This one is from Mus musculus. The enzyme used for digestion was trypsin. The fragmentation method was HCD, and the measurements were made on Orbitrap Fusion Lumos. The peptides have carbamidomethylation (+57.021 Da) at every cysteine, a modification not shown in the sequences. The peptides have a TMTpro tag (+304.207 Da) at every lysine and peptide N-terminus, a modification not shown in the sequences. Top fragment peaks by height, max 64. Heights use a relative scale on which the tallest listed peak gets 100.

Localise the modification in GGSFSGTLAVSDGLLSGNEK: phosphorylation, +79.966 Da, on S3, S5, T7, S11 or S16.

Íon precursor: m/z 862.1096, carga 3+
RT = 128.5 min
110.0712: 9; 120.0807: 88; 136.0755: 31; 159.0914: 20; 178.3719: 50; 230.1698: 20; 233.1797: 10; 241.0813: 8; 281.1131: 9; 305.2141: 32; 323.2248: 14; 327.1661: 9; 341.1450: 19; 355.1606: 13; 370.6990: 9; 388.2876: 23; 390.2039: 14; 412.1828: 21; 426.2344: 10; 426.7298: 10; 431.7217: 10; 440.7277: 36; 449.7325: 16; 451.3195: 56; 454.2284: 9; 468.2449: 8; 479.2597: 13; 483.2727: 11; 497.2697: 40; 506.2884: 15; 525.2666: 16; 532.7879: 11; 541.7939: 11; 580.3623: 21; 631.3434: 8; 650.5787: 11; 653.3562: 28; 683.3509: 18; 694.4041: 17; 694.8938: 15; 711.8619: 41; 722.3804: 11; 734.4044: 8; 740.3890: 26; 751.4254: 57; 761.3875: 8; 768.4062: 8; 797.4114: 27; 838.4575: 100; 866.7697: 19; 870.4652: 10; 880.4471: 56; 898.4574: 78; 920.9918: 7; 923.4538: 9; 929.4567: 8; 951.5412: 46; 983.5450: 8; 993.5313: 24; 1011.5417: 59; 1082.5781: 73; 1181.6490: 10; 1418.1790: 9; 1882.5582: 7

Placement on S11 fits b7 at 898.4574, b8 at 1011.5417 and b9 at 1082.5781; placement on T7 does not. S11 accounts for y5 at 838.4575 and y6 at 951.5412, which S16 cannot do. The ions b7 at 898.4574, b8 at 1011.5417 and b9 at 1082.5781 fit S11 and not S5. Position of the modification: S11. Written out: GGSFSGTLAVS(ph)DGLLSGNEK.

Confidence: 0.99
Fragment matches: 451.3195 y1 | 580.3623 y2 | 694.4041 y3 | 751.4254 y4 | 838.4575 y5 | 951.5412 y6 | 506.2884 b3 | 653.3562 b4 | 740.3890 b5 | 797.4114 b6 | 898.4574 b7 | 1011.5417 b8 | 1082.5781 b9 | 1181.6490 b10 | 734.4044 y4-NH3 | 722.3804 b5-H2O | 880.4471 b7-H2O | 993.5313 b8-H2O | 870.4652 a7 | 983.5450 a8 | 120.0807 Imm-F | 305.2141 intact tag